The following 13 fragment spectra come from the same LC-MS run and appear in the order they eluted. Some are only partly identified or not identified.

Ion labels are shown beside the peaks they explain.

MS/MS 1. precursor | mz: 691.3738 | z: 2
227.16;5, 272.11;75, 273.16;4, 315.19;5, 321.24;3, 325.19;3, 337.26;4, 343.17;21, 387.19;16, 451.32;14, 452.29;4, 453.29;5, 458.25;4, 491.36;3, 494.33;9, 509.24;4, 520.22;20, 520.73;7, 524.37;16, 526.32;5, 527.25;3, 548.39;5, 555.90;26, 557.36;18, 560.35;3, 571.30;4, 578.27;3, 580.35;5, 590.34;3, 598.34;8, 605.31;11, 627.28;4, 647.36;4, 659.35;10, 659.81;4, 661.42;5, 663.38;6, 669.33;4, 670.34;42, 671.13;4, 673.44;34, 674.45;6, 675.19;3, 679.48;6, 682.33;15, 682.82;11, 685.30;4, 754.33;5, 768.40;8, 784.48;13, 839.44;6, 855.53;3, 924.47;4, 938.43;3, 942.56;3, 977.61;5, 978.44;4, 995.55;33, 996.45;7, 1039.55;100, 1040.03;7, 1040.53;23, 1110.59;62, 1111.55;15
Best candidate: no confident match

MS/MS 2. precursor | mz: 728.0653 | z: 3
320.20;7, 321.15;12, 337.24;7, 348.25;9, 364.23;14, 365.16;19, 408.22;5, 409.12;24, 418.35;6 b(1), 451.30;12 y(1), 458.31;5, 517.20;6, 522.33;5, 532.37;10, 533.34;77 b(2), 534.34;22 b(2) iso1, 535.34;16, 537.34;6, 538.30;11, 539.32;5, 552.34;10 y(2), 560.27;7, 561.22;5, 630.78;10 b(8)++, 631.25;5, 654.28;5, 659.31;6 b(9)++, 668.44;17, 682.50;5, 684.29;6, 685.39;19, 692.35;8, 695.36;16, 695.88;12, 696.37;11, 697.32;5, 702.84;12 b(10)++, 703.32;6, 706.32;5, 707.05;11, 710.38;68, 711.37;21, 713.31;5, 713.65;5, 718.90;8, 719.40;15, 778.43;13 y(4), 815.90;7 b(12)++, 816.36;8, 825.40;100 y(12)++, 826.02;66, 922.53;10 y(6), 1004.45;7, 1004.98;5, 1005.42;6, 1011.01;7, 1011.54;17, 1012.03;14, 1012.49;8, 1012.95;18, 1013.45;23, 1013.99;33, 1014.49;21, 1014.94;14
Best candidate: (tmtpro)-LDIREEAEGSPETK(tmtpro)
Confidence: leaning
Alternatives: nothing close

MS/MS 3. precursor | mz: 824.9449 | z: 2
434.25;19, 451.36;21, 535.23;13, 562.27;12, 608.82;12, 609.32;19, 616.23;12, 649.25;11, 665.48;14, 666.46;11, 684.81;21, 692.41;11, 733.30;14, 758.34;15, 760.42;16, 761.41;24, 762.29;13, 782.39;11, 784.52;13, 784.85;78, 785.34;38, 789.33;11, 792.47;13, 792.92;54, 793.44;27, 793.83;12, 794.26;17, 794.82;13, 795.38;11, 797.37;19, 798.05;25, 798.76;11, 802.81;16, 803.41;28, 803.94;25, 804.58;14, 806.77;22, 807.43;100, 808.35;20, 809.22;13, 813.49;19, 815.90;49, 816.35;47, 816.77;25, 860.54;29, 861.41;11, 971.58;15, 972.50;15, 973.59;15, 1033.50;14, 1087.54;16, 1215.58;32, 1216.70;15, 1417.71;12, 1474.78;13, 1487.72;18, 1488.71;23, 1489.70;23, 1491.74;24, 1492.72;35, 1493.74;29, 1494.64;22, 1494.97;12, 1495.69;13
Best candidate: not identified

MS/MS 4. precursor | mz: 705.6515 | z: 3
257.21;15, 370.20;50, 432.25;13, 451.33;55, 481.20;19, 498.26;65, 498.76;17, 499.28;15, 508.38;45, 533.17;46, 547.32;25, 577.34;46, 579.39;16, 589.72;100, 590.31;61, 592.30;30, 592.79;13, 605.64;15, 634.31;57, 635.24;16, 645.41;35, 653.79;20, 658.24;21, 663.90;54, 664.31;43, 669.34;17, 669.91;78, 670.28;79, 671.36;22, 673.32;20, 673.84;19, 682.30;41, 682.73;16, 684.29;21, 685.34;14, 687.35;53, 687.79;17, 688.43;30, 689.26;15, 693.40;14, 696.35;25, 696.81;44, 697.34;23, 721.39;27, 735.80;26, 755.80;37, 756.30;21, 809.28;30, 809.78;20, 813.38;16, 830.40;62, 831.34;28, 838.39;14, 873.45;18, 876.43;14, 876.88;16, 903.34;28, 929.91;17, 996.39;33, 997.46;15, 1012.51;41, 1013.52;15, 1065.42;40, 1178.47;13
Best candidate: none found

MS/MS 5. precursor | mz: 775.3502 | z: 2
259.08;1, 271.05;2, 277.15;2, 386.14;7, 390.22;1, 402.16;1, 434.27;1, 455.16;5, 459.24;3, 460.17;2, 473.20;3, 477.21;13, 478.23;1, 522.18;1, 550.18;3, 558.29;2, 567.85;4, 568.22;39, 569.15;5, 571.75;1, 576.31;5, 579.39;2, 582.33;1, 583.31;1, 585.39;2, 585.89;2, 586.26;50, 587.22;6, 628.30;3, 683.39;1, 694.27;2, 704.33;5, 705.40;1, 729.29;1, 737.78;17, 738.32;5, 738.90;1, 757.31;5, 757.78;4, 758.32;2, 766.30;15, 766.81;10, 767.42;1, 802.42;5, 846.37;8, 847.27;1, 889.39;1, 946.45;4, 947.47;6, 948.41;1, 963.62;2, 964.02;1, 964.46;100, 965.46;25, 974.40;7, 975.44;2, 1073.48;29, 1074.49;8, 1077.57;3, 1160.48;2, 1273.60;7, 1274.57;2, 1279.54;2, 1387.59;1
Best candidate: unassigned

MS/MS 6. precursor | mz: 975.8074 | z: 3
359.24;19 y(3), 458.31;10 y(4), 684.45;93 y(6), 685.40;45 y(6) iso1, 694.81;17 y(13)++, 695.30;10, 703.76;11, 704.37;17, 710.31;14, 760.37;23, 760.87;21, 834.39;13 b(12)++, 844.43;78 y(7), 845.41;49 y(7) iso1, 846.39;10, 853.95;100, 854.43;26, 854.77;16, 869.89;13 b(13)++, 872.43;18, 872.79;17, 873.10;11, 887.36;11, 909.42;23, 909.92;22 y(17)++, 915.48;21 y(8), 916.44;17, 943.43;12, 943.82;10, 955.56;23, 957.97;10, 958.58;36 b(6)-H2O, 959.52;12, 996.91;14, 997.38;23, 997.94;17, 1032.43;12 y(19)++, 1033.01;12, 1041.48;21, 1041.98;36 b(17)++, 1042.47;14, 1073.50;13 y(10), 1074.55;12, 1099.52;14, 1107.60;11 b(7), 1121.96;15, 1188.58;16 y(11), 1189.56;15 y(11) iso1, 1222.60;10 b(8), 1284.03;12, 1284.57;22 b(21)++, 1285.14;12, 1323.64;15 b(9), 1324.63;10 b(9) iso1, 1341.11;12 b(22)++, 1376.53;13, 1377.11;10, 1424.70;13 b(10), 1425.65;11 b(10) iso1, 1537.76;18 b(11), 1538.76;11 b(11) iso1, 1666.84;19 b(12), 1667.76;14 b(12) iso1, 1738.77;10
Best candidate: (tmtpro)-LLEDSNMDTTLEADTGAC(cam)PEVLAR
Confidence: confident
Alternatives: nothing close
Modified residues: a TMTpro tag on the N-terminus and carbamidomethylation on C18; Molecular formula: C115[13C]7H202N30[15N]2O46S2; Mass error: -2.2 ppm; Intensity explained: 53%; Species: Homo sapiens; Order taken from the database: L1-S5, N6-M7, T15-G16, P19-E20, A23-R24

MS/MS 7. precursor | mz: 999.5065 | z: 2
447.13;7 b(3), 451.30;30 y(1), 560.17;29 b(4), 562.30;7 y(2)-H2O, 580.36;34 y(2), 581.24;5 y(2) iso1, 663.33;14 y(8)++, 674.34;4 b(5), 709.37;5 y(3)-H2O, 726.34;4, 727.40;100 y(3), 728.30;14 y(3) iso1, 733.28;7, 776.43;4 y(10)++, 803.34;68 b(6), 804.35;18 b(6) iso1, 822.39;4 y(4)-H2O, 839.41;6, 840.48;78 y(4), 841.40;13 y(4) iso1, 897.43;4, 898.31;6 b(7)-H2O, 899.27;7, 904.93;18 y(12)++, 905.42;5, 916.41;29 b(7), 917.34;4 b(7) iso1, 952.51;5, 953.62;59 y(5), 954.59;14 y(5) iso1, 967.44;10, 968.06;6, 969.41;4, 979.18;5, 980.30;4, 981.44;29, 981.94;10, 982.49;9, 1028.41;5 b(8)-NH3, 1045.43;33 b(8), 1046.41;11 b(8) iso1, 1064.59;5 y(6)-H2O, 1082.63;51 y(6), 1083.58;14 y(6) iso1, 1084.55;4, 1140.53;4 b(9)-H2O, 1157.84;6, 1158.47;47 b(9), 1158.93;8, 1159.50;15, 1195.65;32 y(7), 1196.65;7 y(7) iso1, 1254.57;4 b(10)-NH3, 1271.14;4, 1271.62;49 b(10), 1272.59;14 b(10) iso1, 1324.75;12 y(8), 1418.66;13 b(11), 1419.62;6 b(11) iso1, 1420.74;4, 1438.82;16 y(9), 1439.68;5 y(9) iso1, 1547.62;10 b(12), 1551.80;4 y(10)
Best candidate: (ac)-M(ox)EQLNELELLM(ox)EK(tmtpro)
Confidence: confident
Alternatives: nothing close
Modified residues: acetylation on the N-terminus, oxidation on M1, oxidation on M11 and a TMTpro tag on K13; Molecular formula: C79[13C]7H145N17[15N]2O30S2; Mass error: -1.9 ppm; Intensity explained: 85%; Species: Homo sapiens; Order taken from the database: E2-Q3

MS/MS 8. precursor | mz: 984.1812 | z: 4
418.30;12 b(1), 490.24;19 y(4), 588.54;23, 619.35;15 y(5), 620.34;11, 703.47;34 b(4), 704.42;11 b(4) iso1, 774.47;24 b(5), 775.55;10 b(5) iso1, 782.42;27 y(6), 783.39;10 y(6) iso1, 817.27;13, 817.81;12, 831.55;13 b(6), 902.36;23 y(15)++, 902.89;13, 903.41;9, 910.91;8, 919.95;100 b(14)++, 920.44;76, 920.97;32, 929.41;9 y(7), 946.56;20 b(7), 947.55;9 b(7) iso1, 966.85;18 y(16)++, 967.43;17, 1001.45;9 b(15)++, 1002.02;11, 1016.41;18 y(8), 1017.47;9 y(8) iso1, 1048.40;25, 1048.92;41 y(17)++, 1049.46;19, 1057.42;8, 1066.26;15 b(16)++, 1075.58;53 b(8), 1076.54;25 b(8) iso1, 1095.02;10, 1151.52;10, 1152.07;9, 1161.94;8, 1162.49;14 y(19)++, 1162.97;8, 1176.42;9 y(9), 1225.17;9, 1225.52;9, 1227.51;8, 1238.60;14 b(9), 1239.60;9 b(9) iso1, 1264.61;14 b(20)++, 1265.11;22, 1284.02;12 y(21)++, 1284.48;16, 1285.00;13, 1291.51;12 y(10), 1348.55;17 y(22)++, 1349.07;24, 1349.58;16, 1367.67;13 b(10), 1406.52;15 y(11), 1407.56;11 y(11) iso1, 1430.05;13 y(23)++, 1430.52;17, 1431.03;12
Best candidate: (tmtpro)-LGLDAGDEYEDENLYEGLNLDDC(cam)SM(ox)YEDISR
Confidence: confident
Alternatives: nothing close
Modified residues: a TMTpro tag on the N-terminus, carbamidomethylation on C23 and oxidation on M25; Molecular formula: C159[13C]7H250N38[15N]2O66S2; Mass error: -2.4 ppm; Intensity explained: 59%; Species: Homo sapiens; Order taken from the database: G2-D4, D11-E12, N13-L14, G17-L20, D28-R31

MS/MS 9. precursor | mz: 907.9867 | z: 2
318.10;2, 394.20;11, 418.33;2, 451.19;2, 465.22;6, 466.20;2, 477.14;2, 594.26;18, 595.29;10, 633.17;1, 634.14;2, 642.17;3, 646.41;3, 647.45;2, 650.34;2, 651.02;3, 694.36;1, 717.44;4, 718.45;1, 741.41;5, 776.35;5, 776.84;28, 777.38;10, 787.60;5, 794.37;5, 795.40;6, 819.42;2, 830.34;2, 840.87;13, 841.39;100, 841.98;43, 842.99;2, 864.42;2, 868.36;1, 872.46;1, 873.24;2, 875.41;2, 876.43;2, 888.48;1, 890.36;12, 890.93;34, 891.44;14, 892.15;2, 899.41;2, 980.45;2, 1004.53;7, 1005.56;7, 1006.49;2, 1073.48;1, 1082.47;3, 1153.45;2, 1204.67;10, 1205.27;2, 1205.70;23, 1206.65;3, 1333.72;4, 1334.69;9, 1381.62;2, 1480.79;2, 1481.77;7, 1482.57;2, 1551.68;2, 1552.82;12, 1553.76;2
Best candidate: no peptide assigned

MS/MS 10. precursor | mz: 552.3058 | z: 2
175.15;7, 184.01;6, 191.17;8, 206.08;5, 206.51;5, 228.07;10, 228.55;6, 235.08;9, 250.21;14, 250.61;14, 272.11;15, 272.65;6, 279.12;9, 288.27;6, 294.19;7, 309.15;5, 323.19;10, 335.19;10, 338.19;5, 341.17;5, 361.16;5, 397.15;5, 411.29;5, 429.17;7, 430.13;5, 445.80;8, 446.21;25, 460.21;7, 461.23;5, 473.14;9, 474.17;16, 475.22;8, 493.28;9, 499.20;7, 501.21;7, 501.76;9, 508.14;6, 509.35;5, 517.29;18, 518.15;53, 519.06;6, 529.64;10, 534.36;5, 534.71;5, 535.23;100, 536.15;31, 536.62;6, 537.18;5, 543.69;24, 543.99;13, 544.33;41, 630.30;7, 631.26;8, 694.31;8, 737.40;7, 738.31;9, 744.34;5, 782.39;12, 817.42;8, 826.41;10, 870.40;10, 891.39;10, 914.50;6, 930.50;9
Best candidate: unassigned

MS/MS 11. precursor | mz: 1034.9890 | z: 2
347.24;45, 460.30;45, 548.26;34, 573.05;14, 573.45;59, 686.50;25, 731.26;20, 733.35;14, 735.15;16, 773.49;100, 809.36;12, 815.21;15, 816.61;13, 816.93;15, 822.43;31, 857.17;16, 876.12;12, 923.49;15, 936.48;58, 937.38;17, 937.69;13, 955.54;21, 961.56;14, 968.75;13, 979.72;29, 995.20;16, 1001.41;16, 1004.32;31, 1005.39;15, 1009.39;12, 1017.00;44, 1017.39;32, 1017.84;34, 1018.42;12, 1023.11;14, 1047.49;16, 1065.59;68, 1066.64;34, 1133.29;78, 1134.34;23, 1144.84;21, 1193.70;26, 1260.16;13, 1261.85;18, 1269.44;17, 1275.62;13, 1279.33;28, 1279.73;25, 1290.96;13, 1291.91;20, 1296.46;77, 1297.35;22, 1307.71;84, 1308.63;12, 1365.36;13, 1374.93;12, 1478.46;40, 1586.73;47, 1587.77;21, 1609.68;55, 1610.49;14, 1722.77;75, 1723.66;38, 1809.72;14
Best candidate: no peptide assigned

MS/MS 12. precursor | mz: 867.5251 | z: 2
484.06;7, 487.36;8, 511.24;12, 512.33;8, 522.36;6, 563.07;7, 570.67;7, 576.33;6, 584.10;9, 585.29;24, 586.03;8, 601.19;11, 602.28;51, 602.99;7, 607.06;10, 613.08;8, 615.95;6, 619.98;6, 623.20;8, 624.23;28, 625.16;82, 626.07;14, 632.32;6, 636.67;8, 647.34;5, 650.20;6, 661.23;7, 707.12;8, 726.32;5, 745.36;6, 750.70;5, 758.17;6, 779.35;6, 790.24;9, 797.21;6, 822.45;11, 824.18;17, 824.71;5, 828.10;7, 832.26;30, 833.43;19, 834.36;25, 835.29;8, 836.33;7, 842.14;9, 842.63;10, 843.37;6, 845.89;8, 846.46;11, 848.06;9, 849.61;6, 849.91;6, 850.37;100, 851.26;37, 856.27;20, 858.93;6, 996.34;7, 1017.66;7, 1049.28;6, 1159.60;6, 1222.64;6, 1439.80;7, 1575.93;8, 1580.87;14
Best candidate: none found

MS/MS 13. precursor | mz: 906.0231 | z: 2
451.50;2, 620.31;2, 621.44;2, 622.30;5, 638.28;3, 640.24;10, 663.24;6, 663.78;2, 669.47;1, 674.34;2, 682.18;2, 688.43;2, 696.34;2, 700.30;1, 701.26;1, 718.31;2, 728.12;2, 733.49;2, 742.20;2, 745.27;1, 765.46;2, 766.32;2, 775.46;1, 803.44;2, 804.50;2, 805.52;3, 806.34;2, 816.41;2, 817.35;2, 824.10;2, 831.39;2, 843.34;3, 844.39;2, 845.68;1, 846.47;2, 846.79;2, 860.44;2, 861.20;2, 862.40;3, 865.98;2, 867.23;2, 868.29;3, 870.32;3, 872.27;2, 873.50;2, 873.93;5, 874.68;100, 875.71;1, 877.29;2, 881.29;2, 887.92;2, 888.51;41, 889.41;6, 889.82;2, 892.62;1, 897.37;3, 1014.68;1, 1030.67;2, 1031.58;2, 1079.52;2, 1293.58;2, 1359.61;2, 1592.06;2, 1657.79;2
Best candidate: unidentified

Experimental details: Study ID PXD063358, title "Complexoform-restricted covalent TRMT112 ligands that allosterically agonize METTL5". The biological source of the sample is Homo sapiens. Sample conditions: strain: Ramos; material: cells; extract: streptavidin enrichment of probe-labelled proteins (protein-directed ABPP); method: TMT multiplex, MS3, Orbitrap; multiplexed conditions: DMSO or competitors FWG-1A, FWG-1B, FWG-2A, FWG-2B (50 µM, 3 h) followed by alkyne probes FWG-3A, FWG-3B, FWG-4A, FWG-4B (10 µM, 1 h); fraction: 04. Digest: trypsin. The fragmentation method was CID. Low-resolution MS/MS; allow 0.5 m/z on fragment masses.